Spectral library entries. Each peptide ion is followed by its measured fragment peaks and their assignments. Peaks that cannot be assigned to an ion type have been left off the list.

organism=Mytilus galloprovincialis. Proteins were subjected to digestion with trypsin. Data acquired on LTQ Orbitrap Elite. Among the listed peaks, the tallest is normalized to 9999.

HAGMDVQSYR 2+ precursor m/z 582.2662
101.071 / 342 imm Q
110.071 / 9999 imm H
136.076 / 955 imm Y
158.092 / 959 y1-NH3
175.119 / 3774 y1
181.108 / 3924 a2
209.103 / 2544 b2
248.114 / 627 b3-H2O
266.125 / 375 b3
304.096 / 1623 int. GMD
321.155 / 559 y2-NH3
338.182 / 336 y2
375.133 / 1038 int. AGMD
408.187 / 374 y3-NH3
512.191 / 354 b5
553.271 / 483 y4
652.341 / 2384 y5
955.428 / 1767 y8
1026.466 / 2393 y9
How sure: firm, 99%

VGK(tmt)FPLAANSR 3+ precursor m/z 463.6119
120.081 / 5551 imm F
157.097 / 652 b2
175.119 / 1307 y1
230.171 / 9999 whole tag
245.125 / 544 y2-NH3
257.124 / 204 int. AAN
262.152 / 287 y2
282.181 / 770 int. PLA
353.218 / 297 int. PLAA
359.167 / 513 y3-NH3
376.194 / 580 y3
430.204 / 199 y4-NH3
447.232 / 1094 y4
486.360 / 2402 a3
514.355 / 4045 b3
518.268 / 3772 y5
562.353 / 958 int. GK(tmt)F
631.353 / 3645 y6
633.430 / 1659 a4
661.424 / 831 b4
711.377 / 327 y7-NH3
728.406 / 3540 y7
How sure: firm, 99%